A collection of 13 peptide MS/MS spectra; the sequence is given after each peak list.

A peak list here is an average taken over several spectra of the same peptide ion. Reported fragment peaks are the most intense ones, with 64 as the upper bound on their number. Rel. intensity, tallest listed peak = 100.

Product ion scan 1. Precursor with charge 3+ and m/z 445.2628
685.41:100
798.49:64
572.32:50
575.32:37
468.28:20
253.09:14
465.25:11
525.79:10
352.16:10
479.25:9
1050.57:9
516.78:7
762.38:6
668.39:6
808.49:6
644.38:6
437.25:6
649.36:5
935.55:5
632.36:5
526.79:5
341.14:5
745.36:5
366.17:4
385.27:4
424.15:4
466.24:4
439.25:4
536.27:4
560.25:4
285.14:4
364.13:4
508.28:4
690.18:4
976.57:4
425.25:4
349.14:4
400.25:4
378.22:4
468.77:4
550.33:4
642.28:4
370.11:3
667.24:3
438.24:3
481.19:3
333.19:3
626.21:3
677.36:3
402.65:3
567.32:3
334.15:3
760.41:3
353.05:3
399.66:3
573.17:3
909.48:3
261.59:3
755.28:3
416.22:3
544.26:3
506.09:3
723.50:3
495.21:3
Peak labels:
internal-DH	253.09
internal-VDH	352.16
internal-DHL	366.17
y3	425.25
precursor-18^3	439.25
y7^2	468.28
y7^2 M+1	468.77
internal-DHLI	479.25
a5	508.28
y8-18^2	516.78
y8^2	525.79
b5	536.27
y4	572.32
y9^2	575.32
b6	649.36
y5-17	668.39
y5	685.41
y6	798.49
y7	935.55
y8	1050.57
Assignment: AIVDHLIFHLR (very strong, 99%)
Mods: none

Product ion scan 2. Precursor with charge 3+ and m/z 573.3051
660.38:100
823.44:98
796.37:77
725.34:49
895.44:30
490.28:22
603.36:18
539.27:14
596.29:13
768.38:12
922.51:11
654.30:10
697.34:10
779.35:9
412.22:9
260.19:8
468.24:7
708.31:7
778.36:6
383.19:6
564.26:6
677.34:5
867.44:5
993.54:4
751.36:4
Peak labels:
y2	260.19
y7^2	412.22
internal-PELQ	468.24
y4	490.28
b5	539.27
b6	596.29
y5	603.36
internal-PELQGE	654.30
y6	660.38
a7	697.34
b7-17	708.31
b7	725.34
a8	768.38
b8-18	778.36
b8-17	779.35
b8	796.37
y7	823.44
a9	867.44
b9	895.44
y8	922.51
y9	993.54
Assignment: APELQGEAVYGLTELK (very strong, 99%)
Mods: none

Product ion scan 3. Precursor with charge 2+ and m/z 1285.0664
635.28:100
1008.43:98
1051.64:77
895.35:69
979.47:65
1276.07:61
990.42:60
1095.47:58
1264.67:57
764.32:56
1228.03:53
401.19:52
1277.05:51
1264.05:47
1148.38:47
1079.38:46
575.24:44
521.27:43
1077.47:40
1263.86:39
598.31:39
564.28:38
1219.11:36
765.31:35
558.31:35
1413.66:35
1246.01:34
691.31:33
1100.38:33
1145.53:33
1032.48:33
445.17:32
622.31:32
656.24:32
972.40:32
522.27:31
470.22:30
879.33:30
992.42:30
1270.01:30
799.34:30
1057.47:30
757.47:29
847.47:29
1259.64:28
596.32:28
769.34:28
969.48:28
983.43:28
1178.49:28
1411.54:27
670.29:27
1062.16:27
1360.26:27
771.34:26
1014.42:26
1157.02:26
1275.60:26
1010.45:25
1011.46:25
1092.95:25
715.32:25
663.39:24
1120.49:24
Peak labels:
b4	445.17
y4	521.27
y4 M+1	522.27
y5-64	558.31
y5	622.31
b7	764.32
b7 M+1	765.31
y6	769.34
b8	895.35
y8	983.43
b9-18	990.42
b9	1008.43
b10-18	1077.47
b10	1095.47
b11-18	1178.49
precursor-18^2	1276.07
Assignment: DSQNTFAMLSTFNEVDM(ox)TNLM(ox)K (strong, 90%)
Mods: oxidation on M17 and oxidation on M21

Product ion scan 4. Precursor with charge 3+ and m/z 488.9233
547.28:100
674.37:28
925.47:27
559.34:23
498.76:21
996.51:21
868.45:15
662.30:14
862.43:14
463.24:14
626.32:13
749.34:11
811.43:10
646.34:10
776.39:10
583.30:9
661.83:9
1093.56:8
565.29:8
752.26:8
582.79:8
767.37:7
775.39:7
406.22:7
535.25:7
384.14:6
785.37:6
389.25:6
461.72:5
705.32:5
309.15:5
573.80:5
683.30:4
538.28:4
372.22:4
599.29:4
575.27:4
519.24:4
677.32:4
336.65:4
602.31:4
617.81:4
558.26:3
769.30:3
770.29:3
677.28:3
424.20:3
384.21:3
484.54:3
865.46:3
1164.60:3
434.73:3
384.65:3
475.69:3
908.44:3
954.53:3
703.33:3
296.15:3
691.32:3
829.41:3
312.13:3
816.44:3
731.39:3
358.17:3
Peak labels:
y3-17	372.22
y3	389.25
y7^2	406.22
y8^2	434.73
y9^2	463.24
y10^2	498.76
y11-18^2	538.28
y11^2	547.28
y5	559.34
y12-18^2	573.80
y12^2	582.79
y12^2 M+1	583.30
y13-17^2	617.81
y13^2	626.32
y14^2	661.83
y6	674.37
y7	811.43
y8	868.45
y9-17	908.44
y9	925.47
y10	996.51
y11	1093.56
y12	1164.60
Assignment: AAASAPAGGHDAVTLR (very strong, 99%)
Mods: none

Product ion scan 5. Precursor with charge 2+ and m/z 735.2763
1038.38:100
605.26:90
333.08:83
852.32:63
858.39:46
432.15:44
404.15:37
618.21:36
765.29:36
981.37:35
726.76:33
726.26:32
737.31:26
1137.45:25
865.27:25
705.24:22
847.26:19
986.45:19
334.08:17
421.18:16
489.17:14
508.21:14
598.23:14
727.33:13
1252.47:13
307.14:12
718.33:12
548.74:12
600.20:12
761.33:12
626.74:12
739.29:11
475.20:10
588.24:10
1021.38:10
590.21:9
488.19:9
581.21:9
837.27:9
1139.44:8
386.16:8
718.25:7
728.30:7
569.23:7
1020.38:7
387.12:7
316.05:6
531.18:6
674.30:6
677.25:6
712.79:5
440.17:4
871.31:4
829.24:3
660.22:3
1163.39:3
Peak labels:
y2	307.14
b3	333.08
b3 M+1	334.08
y3-17	404.15
y3	421.18
b4	432.15
b5	489.17
y4	508.21
y10^2	569.23
y5-17	588.24
a6	590.21
b6-18	600.20
y5	605.26
b6	618.21
y11^2	626.74
a7	677.25
b7	705.24
precursor-18^2	726.26
precursor-17^2	726.76
y6	765.29
a8	837.27
b8-18	847.26
y7	852.32
b8	865.27
y8	981.37
y9-18	1020.38
y9	1038.38
y10	1137.45
b11	1163.39
y11	1252.47
Assignment: C(cam)GDVGESC(cam)PSNC(cam)K (very strong, 99%)
Mods: carbamidomethylation on C1, carbamidomethylation on C8 and carbamidomethylation on C12

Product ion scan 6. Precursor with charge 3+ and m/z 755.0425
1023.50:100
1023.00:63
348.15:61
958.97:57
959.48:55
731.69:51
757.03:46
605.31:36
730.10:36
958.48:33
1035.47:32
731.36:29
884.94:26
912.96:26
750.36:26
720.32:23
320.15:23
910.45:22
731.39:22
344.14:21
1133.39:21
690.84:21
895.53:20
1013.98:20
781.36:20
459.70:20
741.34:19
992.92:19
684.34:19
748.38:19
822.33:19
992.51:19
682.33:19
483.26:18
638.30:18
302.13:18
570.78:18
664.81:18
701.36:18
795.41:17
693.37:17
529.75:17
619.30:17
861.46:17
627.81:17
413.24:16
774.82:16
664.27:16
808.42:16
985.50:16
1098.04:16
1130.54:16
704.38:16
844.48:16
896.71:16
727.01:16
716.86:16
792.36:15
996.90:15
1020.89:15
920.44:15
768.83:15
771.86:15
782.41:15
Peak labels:
internal-VDS	302.13
a3	320.15
b3	348.15
y5	605.31
y18^3	682.33
y6	704.38
y19^3	731.36
y19^3 M+1	731.69
y16^2	884.94
y8	920.44
y17^2	958.48
y17^2 M+1	958.97
y17^2 M+2	959.48
y18-18^2	1013.98
y18^2	1023.00
y18^2 M+1	1023.50
y9	1035.47
Assignment: AFEFDVLHGIVDSEVSELEK (strong, 90%)
Mods: none

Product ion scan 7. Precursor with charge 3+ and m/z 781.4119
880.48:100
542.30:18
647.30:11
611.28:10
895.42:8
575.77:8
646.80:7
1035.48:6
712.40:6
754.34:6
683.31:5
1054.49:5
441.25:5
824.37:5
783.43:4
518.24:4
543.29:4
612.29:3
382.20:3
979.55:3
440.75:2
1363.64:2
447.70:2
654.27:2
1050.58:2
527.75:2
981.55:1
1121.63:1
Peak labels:
b5	382.20
y10^2	440.75
y6	542.30
y8	712.40
y9	783.43
b11	824.37
y10	880.48
b12	895.42
y11	979.55
b14-18	1035.48
y12	1050.58
y13	1121.63
b18	1363.64
Assignment: AAPAAGAGGEAASAPAAAVPAVAPGAAAR (strong, 90%)
Mods: none

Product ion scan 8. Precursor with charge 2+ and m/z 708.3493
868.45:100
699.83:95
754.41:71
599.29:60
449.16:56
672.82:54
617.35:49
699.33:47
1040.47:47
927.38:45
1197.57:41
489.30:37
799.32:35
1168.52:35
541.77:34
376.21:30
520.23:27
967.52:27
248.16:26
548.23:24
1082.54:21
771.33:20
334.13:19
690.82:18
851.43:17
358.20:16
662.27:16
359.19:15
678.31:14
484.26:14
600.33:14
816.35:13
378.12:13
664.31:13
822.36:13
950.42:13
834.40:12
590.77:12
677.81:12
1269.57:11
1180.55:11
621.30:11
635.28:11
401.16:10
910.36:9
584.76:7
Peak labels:
y2	248.16
b3	334.13
y3-18	358.20
y3-17	359.19
y3	376.21
internal-FDD	378.12
b4	449.16
y8^2	484.26
y4	489.30
a5	520.23
y9^2	541.77
b5	548.23
b10^2	584.76
y10-17^2	590.77
y10^2	599.29
y5-17	600.33
y5	617.35
b11^2	635.28
b6	662.27
y11-17^2	664.31
y11^2	672.82
precursor-18^2	699.33
precursor-17^2	699.83
y6	754.41
a7	771.33
b7	799.32
y7-17	851.43
y7	868.45
b8-17	910.36
b8	927.38
y8	967.52
b9	1040.47
y9	1082.54
b10	1168.52
y10-17	1180.55
y10	1197.57
b11	1269.57
Assignment: AFDDVNHQLQTK (very strong, 99%)
Mods: none

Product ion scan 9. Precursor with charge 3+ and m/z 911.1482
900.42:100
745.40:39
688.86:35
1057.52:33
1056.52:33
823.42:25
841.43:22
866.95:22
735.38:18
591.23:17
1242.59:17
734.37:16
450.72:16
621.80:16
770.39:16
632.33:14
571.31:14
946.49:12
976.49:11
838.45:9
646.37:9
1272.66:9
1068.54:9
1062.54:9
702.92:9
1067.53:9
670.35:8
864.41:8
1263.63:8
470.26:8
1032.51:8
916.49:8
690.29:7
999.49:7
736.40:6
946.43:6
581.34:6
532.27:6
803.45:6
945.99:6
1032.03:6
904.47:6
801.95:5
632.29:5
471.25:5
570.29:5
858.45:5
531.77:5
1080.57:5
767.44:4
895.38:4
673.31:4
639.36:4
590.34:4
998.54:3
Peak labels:
y8^2	450.72
b5	470.26
y5	591.23
y11^2	621.80
y6	690.29
b8	770.39
b9-18	823.42
b9	841.43
y8	900.42
y17^2	945.99
y17^2 M+1	946.49
y9	999.49
y19^2	1032.03
y19^2 M+1	1032.51
y10	1056.52
y10 M+1	1057.52
b11	1067.53
b11 M+1	1068.54
y11	1242.59
b13	1263.63
Assignment: AVVEAQATAPEPVLIWGVPLVGDDER (strong, 90%)
Mods: none

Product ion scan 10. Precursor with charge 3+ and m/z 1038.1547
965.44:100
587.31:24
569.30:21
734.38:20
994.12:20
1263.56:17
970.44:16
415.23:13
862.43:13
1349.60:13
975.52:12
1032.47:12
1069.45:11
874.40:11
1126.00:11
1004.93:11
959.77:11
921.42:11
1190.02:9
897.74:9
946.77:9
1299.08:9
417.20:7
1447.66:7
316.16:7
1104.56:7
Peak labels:
b3	316.16
b4	415.23
y5	417.20
b6-18	569.30
b6	587.31
b7	734.38
b8	862.43
y29^3	965.44
b9	975.52
y21^2	1004.93
precursor-17^3	1032.47
y22^2	1069.45
b10	1104.56
y23^2	1126.00
y24^2	1190.02
y25^2	1263.56
y26^2	1299.08
y27^2	1349.60
y29^2	1447.66
Assignment: AFPVTAFQLEPAAAEGDHKEEAEDAAAAAAN (strong, 90%)
Mods: none

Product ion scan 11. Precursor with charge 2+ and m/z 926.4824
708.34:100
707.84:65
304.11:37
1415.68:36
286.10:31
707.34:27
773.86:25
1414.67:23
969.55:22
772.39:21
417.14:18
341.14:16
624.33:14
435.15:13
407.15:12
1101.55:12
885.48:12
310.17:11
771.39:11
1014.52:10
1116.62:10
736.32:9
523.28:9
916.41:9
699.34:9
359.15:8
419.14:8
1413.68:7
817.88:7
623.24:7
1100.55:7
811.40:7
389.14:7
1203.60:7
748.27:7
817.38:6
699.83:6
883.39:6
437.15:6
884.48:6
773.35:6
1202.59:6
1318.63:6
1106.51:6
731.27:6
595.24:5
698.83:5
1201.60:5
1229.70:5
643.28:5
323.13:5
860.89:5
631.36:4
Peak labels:
a6	595.24
b6	623.24
y5	631.36
b7	736.32
b8	883.39
y8	969.55
y9	1116.62
y10	1229.70
Assignment: AEGAMYLFPQIHLPHK (strong, 90%)
Mods: none

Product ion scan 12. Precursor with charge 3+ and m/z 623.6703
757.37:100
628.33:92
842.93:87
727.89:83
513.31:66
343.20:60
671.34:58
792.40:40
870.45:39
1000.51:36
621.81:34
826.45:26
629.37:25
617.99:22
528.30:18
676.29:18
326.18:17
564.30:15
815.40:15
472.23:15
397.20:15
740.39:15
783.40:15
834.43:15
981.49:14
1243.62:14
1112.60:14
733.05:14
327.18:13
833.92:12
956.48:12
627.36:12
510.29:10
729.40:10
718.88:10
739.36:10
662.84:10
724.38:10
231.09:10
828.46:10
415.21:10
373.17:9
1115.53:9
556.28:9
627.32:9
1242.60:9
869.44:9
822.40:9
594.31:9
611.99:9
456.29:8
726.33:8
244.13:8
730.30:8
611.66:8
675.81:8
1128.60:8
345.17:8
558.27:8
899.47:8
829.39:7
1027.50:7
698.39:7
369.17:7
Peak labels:
internal-TE	231.09
internal-DK	244.13
y3-17	326.18
y3	343.20
internal-DKE	373.17
b4-18	397.20
b4	415.21
y4	456.29
internal-VDKE	472.23
b5-18	510.29
y5	513.31
b5	528.30
y10^2	564.30
precursor-17^3	617.99
y11^2	621.81
b6	627.36
y6	628.33
y12-17^2	662.84
y12^2	671.34
y13-18^2	718.88
b7-18	724.38
y13^2	727.89
y7-18	739.36
y7	757.37
y14-18^2	783.40
y14^2	792.40
y15-18^2	833.92
y15-18^2 M+1	834.43
y15^2	842.93
y8	870.45
y16^2	899.47
b10	1112.60
y11	1242.60
y11 M+1	1243.62
Assignment: ALTELVDKEIEDGLPAR (very strong, 99%)
Mods: none

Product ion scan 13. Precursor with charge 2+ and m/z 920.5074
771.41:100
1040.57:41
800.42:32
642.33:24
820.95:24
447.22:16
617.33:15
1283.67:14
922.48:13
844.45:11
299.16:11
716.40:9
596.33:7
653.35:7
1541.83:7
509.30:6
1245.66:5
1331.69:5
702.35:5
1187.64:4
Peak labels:
b3	299.16
b5	509.30
b6	596.33
y7	617.33
b7	653.35
y8	716.40
y17^2	771.41
b8	800.42
y18^2	820.95
y10	844.45
y12	1040.57
y13	1187.64
y15	1331.69
y17	1541.83
Assignment: AQVPISGFPVGAVGLGASGR (very strong, 99%)
Mods: none

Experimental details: Origin (species): Zea mays. Spectra were acquired by CID fragmentation.